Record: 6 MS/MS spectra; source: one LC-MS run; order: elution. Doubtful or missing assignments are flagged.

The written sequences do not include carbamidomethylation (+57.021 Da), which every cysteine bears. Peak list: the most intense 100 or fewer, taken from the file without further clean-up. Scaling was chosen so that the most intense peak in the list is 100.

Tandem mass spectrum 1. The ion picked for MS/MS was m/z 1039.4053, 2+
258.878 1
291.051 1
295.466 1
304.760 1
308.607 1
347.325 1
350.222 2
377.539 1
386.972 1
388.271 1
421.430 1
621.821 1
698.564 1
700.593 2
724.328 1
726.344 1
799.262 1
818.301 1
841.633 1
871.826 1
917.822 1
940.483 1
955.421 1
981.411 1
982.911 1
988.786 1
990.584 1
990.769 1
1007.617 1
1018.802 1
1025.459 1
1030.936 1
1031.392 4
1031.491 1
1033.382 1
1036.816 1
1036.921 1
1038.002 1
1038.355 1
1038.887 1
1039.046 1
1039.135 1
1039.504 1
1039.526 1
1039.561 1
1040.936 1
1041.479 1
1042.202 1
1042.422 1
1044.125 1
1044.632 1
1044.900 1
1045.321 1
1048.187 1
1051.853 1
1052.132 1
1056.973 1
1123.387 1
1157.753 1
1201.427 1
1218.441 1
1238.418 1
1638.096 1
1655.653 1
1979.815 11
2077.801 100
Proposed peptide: HIVSNDSSDSDDES(+79.97)HEPK
Probability: 0.15
Other possibilities: HIVSNDSSDS(+79.97)DDESHEPK (confidence 0.15); HIVSNDSS(+79.97)DSDDESHEPK (confidence 0.10); HIVSNDS(+79.97)SDSDDESHEPK (confidence 0.10)
Fragment assignments (top candidate):
mz,ion
1123.387,y9
1238.418,y10
350.222,b3
955.421,b9
917.822,b16 2+
2077.801,precursor

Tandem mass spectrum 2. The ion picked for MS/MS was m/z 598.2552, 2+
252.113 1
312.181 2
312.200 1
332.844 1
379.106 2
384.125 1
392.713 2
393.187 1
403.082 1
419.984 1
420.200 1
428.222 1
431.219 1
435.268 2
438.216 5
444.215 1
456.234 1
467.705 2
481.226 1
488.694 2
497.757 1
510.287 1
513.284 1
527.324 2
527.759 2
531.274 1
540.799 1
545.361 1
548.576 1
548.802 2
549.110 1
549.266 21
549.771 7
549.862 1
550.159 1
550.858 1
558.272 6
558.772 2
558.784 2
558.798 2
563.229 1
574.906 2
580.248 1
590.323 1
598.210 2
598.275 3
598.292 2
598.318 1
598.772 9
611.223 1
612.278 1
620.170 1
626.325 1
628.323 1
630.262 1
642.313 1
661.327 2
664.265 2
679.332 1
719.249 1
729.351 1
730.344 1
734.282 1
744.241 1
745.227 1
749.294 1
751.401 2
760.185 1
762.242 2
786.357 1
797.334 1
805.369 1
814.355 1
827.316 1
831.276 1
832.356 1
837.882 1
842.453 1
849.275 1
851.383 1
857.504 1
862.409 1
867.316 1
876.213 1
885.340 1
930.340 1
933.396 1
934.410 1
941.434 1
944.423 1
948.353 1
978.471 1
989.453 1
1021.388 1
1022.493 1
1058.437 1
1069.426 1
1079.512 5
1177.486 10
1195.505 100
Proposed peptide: HNS(+79.97)VEDSVTK
Probability: 0.90
Monoisotopic mass: 1194.4918 Da | From protein: Cyclin-T1 (CCNT1, O60563) | Stretches of unproven order: S3-D6, T9-K10
Fragment assignments:
mz,ion
1058.437,y9
252.113,b2
762.242,b6
849.275,b7
948.353,b8
531.274,y5-H2O
420.200,b4-H3PO4
664.265,b6-H3PO4
744.241,b6-H2O
745.227,b6-NH3
831.276,b7-H2O
930.340,b8-H2O
549.266,precursor-H3PO4 2+
549.771,precursor-H3PO4 2+ 13C

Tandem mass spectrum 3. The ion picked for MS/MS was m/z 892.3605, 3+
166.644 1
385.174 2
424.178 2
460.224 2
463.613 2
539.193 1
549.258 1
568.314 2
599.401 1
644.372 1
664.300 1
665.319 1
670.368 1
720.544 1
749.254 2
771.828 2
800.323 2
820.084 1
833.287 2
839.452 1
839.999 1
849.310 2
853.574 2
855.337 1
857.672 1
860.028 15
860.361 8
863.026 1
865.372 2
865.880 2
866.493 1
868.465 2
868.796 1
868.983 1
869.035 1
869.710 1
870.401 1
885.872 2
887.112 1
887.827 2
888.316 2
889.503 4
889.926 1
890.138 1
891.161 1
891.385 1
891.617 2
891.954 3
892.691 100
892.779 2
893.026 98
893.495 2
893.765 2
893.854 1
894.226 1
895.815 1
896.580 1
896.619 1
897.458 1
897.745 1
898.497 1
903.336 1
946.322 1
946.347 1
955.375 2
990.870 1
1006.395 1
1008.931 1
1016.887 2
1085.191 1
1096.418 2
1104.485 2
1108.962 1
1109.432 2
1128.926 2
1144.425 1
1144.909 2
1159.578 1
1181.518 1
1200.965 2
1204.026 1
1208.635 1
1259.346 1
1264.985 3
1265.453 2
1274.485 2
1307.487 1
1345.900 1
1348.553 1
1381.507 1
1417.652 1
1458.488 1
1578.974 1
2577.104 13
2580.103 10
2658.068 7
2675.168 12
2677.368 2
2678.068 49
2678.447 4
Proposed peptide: KYQEDS(+79.97)DPERSDY(+79.97)EEQQLQK
Probability: 0.70
Other possibilities: KYQEDS(+79.97)DPERS(+79.97)DYEEQQLQK (confidence 0.10); KY(+79.97)QEDSDPERSDY(+79.97)EEQQLQK (confidence 0.10)
From protein: RNA demethylase ALKBH5 (ALKBH5, Q6P6C2)
Fragment assignments (top candidate):
mz,ion
644.372,y5
865.372,y13 2+
1006.395,y15 2+
549.258,b4
664.300,b5
946.322,b7
1144.425,b17 2+
1200.965,b18 2+
1264.985,b19 2+
1265.453,y19-NH3 2+
865.880,y13 2+ 13C

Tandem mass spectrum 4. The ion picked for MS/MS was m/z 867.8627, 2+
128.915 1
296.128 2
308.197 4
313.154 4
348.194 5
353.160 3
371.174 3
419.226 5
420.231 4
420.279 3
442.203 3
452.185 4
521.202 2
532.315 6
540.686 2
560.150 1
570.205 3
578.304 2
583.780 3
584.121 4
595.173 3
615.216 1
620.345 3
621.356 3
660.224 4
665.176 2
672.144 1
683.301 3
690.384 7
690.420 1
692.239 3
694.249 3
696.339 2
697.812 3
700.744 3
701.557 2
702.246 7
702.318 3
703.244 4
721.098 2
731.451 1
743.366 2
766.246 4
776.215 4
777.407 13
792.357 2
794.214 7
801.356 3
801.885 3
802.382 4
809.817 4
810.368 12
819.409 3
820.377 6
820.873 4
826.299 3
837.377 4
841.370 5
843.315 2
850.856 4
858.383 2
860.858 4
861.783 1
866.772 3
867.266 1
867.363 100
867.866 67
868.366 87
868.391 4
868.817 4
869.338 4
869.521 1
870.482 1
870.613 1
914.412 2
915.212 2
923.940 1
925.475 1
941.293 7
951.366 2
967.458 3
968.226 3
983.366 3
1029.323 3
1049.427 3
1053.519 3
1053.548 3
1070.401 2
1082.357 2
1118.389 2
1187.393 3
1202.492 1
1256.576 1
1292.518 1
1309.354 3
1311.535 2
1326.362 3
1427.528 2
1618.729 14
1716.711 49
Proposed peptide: QPSS(+79.97)DSEFSASLAGSGK
Probability: 0.70
Other possibilities: QPSSDS(+79.97)EFSASLAGSGK (confidence 0.25)
From protein: Serine/threonine-protein kinase WNK3 (WNK3, Q9BYP7)
Fragment assignments (top candidate):
mz,ion
348.194,y4
419.226,y5
532.315,y6
690.384,y8
777.407,y9
1053.519,y11
313.154,b3
595.173,b5
296.128,b3-NH3
665.176,b6-NH3
794.214,b7-NH3
941.293,b8-NH3
1427.528,b14-NH3
867.866,precursor 2+
868.366,precursor 2+ 13C

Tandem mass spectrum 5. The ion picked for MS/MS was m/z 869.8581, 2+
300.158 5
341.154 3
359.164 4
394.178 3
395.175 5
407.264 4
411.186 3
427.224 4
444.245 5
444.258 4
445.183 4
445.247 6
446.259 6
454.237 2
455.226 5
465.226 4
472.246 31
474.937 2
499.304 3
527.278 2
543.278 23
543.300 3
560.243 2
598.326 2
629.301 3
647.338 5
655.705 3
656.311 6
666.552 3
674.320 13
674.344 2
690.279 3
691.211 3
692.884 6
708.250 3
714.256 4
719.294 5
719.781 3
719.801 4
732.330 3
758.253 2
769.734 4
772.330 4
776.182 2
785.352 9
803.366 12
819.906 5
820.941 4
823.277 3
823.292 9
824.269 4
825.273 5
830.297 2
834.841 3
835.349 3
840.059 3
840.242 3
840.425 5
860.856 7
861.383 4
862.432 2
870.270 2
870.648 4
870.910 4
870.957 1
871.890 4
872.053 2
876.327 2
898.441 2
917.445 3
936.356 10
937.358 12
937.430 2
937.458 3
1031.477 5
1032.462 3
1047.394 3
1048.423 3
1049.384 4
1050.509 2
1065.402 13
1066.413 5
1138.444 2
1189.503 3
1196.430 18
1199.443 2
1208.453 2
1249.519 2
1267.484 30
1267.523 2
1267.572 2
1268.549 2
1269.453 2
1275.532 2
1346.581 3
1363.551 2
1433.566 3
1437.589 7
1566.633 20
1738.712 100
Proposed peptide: ATEGIAMEIDY(+79.97)ASCK
Probability: 0.99
Monoisotopic mass: 1737.6991 Da | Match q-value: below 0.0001 | From protein: Paired amphipathic helix protein Sin3a (SIN3A, Q96ST3) | Stretches of unproven order: A1-T2, Y11-A12, S13-K15
Fragment assignments:
mz,ion
394.178,y3
708.250,y5
823.277,y6
936.356,y7
1065.402,y8
1196.430,y9
1267.484,y10
1437.589,y12
719.294,y12 2+
1566.633,y13
359.164,b4
472.246,b5
543.278,b6
674.320,b7
803.366,b8
1031.477,b10
691.211,y5-NH3
1047.394,y8-H2O
1363.551,y11-NH3
341.154,b4-H2O
454.237,b5-H2O
656.311,b7-H2O
785.352,b8-H2O
898.441,b9-H2O
444.245,a5
860.856,precursor-H2O 2+
1738.712,precursor
300.158,int. EGI
719.801,y12 2+ 13C
1066.413,y8 13C

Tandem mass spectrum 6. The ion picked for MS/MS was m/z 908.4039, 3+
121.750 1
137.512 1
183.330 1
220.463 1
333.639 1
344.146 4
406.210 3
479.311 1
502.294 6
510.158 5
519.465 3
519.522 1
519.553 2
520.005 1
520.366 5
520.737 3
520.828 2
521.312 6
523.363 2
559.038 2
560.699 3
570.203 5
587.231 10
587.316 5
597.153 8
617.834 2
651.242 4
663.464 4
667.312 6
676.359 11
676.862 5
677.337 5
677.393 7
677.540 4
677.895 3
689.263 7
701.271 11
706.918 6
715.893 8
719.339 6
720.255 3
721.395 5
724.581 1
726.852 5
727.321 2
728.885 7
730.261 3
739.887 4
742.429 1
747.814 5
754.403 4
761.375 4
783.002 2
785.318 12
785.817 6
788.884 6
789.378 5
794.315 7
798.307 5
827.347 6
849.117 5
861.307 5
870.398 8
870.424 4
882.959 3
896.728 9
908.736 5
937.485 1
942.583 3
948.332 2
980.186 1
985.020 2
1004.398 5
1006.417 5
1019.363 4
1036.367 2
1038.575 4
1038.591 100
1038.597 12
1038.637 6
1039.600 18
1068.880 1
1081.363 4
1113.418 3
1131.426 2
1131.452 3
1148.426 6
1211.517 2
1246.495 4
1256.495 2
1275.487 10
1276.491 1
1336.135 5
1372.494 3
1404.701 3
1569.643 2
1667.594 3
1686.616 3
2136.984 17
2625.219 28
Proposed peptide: VDENENCSSLGS(+79.97)PSEPPQTLDLVR
Probability: 0.75
Other possibilities: VDENENCSS(+79.97)LGSPSEPPQTLDLVR (confidence 0.10)
From protein: Regulation of nuclear pre-mRNA domain-containing protein 1A (RPRD1A, Q96P16)
Fragment assignments (top candidate):
mz,ion
502.294,y4
1038.597,y9
676.359,y12 2+
2136.984,y19
344.146,b3
587.231,b5
701.271,b6
861.307,b7
948.332,b8
1372.494,b12
882.959,y17-H3PO4 2+
570.203,b5-NH3
1131.426,b10-NH3
1667.594,b15-H2O
676.862,y12 2+ 13C

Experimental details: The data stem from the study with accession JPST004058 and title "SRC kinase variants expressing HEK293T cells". Organism of origin: Homo sapiens. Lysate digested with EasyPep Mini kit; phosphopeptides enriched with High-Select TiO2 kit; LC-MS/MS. The sample: strain: HEK293T; material: cell lysate; extract: TiO2 phosphopeptide enrichment. The digest was prepared with trypsin.